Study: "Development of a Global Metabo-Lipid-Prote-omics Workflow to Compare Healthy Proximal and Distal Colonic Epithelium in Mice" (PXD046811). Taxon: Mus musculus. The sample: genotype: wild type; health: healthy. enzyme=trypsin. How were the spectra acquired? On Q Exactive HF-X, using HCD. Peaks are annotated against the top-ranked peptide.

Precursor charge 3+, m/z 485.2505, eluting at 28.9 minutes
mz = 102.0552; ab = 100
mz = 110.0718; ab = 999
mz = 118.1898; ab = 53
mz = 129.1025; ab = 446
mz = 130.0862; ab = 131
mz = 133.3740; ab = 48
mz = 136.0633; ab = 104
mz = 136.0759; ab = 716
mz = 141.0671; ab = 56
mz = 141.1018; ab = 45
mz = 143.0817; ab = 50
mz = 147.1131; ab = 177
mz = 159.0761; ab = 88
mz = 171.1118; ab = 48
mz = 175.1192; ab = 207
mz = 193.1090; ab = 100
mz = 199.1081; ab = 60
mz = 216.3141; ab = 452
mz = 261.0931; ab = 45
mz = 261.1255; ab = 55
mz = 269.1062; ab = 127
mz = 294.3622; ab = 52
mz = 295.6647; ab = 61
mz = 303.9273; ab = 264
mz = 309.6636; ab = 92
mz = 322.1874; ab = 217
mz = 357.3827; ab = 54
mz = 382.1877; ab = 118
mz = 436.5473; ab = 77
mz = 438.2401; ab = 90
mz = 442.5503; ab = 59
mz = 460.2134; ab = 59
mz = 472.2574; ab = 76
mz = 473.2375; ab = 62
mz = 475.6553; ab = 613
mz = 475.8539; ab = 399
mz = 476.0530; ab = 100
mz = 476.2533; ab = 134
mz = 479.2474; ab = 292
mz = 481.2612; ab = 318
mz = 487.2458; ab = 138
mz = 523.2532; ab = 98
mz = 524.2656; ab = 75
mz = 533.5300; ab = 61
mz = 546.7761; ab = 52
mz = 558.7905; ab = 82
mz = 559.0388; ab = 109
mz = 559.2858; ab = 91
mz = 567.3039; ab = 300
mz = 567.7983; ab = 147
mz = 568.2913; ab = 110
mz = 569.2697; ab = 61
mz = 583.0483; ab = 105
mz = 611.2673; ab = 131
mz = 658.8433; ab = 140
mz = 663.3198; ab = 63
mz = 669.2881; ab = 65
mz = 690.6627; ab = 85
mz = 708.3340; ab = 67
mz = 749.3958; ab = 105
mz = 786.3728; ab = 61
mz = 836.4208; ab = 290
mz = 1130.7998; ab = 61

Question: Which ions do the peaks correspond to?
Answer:
ion	m/z
imm E	102.0552
imm H	110.0718
y1-H2O	129.1025
y1-NH3	130.0862
imm Y	136.0759
y1	147.1131
b2	269.1062
b5^2	309.6636
b3	382.1877
prec-H2O^3	479.2474
b4	481.2612
y8^2	487.2458
b9^2	524.2656
y11^2	658.8433
y6	749.3958
y7	836.4208

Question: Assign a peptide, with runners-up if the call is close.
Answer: HMLVHSGERPYK
Match confidence: 99%
Runners-up: none found

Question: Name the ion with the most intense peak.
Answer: m/z: 110.0718 | Ion: imm H | Description: the immonium ion of histidine